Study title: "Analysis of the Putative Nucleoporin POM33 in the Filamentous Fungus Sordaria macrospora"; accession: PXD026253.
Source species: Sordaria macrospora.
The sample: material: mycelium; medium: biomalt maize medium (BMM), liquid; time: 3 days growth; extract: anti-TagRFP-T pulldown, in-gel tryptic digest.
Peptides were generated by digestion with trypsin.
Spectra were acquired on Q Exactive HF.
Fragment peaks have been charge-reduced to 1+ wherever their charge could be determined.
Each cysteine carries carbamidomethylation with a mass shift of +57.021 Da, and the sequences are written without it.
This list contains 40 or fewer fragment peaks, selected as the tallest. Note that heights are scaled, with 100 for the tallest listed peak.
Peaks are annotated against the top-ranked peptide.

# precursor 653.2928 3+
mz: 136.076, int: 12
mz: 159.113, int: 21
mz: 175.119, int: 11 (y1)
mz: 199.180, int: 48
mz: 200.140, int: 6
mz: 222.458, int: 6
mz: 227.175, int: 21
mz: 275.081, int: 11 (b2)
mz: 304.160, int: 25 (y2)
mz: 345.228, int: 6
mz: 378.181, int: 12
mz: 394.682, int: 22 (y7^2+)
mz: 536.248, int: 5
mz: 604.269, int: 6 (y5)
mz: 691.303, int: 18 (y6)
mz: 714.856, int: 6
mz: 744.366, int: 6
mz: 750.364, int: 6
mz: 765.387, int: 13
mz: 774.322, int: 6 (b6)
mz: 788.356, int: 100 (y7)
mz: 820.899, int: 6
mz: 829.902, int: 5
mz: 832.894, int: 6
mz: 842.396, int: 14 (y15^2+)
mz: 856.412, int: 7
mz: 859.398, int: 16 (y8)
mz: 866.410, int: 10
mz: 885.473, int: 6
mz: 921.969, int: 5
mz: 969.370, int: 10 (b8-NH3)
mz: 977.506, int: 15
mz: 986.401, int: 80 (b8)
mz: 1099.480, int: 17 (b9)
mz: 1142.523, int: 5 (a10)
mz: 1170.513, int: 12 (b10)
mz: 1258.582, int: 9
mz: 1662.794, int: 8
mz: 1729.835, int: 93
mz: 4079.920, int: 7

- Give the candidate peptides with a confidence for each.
  NCLDRDPDIAPSNADER
Match confidence: 0.99